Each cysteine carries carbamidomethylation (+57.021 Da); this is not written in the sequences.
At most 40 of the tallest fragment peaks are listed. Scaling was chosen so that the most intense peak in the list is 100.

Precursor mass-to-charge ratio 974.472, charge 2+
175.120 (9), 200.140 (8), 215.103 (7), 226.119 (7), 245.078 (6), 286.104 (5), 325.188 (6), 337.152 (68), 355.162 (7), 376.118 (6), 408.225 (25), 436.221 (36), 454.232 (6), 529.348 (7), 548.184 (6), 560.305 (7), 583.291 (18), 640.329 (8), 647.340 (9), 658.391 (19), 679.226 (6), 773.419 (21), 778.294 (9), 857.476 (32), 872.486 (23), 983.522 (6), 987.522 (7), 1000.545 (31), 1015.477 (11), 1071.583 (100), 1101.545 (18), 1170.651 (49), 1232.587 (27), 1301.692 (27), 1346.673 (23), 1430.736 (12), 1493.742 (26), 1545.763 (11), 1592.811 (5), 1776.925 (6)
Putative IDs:
  VDSTDEMVAQVDEQLLR [0.99]
Calculated monoisotopic mass: 1946.9255 Da; Bond coverage: 12 of 16; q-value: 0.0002; Source protein: Pyruvate kinase (pyk2, A0ABY3Z8J8); Position in protein: 423-439; Precursor neutral mass: 1946.929 Da
Identified fragments: 175.12 -> y1, 215.10 -> b2, 245.08 -> internal-DE, 376.12 -> internal-DEM, 529.35 -> y4, 658.39 -> y5, 773.42 -> y6, 778.29 -> b7, 872.49 -> y7, 983.52 -> y8-NH3, 1000.55 -> y8, 1071.58 -> y9, 1170.65 -> y10, 1301.69 -> y11, 1430.74 -> y12, 1545.76 -> y13

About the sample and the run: organism=Streptomyces rimosus subsp. rimosus. Proteolytic enzyme: trypsin. The instrument was Q Exactive HF. These are deconvoluted peaks, so an ion of higher charge, the precursor included, can appear at its 1+ m/z.